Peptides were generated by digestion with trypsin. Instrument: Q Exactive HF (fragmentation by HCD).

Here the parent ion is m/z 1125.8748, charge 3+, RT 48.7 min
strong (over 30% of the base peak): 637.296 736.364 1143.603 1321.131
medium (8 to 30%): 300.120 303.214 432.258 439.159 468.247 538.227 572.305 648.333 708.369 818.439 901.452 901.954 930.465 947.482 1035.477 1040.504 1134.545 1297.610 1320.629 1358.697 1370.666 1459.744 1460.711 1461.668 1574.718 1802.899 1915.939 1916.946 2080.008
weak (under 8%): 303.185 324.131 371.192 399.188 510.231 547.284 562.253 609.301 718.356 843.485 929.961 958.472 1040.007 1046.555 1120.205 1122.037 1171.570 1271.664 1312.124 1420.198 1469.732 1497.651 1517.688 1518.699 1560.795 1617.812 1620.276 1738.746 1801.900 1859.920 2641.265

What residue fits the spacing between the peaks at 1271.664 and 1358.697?
Gap: 87.033 | Match: serine (S) | Residue mass: 87.032

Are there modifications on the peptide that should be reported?
No reportable modification.

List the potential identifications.
HGEDVVVPSDVYYGGPSGTTSQPVEGLTDEKR 99%

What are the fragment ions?
ion	m/z
int(PSD)	300.120
y2	303.214
b3	324.131
int(VPSD)	399.188
y3	432.258
b4	439.159
a5	510.231
b5	538.227
y4	547.284
int(PSDVY)	562.253
y10^2	572.305
a6	609.301
b6	637.296
y5	648.333
a7	708.369
b7-H2O	718.356
b7	736.364
y7	818.439
y17^2	901.452
y17^2 isotope	901.954
y18^2	929.961
y18^2 isotope	930.465
y8	947.482
y19^2	958.472
b10	1035.477
y20^2	1040.007
y20^2 isotope	1040.504
y9	1046.555
precursor-NH3^3	1120.205
b11	1134.545
y10	1143.603
y11	1271.664
b12	1297.610
y25-NH3^2	1312.124
y25^2	1320.629
y12	1358.697
y13	1459.744
y28-NH3^2	1460.711
b14	1517.688
b14 isotope	1518.699
y14	1560.795
b15	1574.718
y15	1617.812
y17	1801.900
y17 isotope	1802.899
y19	1915.939
y19 isotope	1916.946

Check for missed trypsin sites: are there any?
missed=1; after K31.

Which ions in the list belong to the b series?
b3, b4, b5, b6, b7, b10, b11, b12, b14 and b15.